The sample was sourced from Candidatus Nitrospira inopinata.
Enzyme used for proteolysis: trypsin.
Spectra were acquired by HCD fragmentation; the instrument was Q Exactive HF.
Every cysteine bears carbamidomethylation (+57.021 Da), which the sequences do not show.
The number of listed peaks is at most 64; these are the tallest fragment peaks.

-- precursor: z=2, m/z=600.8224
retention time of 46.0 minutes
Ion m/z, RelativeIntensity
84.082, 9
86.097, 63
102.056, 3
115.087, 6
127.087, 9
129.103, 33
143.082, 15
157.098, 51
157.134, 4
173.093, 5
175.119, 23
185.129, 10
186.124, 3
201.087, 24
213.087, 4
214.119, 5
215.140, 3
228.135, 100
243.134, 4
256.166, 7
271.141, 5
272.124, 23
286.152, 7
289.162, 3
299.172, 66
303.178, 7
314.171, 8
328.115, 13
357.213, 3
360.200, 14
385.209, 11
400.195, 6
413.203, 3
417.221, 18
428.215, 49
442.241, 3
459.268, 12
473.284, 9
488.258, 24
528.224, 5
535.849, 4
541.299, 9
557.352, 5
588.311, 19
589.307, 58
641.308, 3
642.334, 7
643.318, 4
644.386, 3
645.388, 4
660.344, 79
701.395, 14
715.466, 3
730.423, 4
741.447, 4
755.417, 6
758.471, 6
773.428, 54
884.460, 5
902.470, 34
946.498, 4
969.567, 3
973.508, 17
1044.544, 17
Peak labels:
175.119  y1 +R
303.178  y2 +Q
417.221  y3 +N
488.258  y4 +A
589.307  y5 +T
660.344  y6 +A
773.428  y7 +L
902.470  y8 +E
973.508  y9 +A
1044.544  y10 +A
157.098  b1 +[+43.0058]-L
228.135  b2 +A
299.172  b3 +A
428.215  b4 +E
541.299  b5 +L
286.152  y2-17
400.195  y3-17
642.334  y6-18
643.318  y6-17
755.417  y7-18
884.460  y8-18
129.103  a1
115.087  AA-28 internal
143.082  AA internal
157.134  LA-28 internal
173.093  AT internal
185.129  LA internal
201.087  AE internal
215.140  EL-28 internal
243.134  EL internal
272.124  AAE internal
314.171  AEL internal
357.213  LATA internal
385.209  AAEL internal
86.097  L/I immonium
102.056  E immonium
Leading candidate: [+43.0058]-LAAELATANQR
ID confidence: 90%
PTMs: carbamylation on the N-terminus
Molecular formula: C49H85N17O18
Share of listed intensity explained: 83%
Bonds covered: 10 of 10
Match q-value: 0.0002
From protein: Putative Outer membrane protein, OmpA/MotB family (NITINOP_3176, A0A0S4L0I5)
Residues: 127-137
Organism: Candidatus Nitrospira
Residues the ladder does not order: none